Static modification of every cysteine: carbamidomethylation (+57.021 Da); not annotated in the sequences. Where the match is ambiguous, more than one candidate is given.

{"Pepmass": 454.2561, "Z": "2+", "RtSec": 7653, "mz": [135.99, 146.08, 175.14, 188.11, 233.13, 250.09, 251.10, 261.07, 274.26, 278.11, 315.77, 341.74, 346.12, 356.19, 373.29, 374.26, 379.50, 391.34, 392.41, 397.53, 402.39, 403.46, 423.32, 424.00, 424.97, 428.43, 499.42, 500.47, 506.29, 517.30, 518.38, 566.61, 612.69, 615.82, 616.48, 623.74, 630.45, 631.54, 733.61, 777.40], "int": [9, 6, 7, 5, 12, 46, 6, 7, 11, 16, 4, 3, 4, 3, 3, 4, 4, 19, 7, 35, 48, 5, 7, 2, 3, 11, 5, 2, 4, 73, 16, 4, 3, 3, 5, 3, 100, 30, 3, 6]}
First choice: NYIDKVR
Est. probability: 95%
Molecular formula: C40H66N12O12
Calculated monoisotopic mass: 906.4923 Da
Backbone bonds with an ion: 6 of 6
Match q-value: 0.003
Observed mass: 906.498 Da
Cleavage: one end was not made by the enzyme
Residues whose order the peaks leave open: none
Peaks accounted for:
  135.99 immonium Y
  175.14 y1
  250.09 a2
  261.07 b2-NH3
  274.26 y2
  278.11 b2
  315.77 y5²⁺
  373.29 b3-H2O
  374.26 b3-NH3
  391.34 b3
  392.41 b3 isotope
  397.53 y6²⁺
  402.39 y3
  403.46 y3 isotope
  499.42 y4-H2O
  506.29 b4
  517.30 y4
  518.38 y4 isotope
  616.48 b5-H2O
  630.45 y5
  631.54 y5 isotope
  733.61 b6

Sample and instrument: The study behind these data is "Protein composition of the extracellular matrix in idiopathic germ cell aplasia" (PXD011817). The sample comes from Homo sapiens. Recorded for this sample: material: testis decellularized extracellular matrix; clinical group: idiopathic non-obstructive azoospermia; extract: urea/thiourea/CHAPS/Zwittergent solubilized ECM proteins, tryptic FASP digest. Proteins were cut into peptides with trypsin. Instrument | LTQ Orbitrap. Fragment m/z values are accurate only to about 0.5.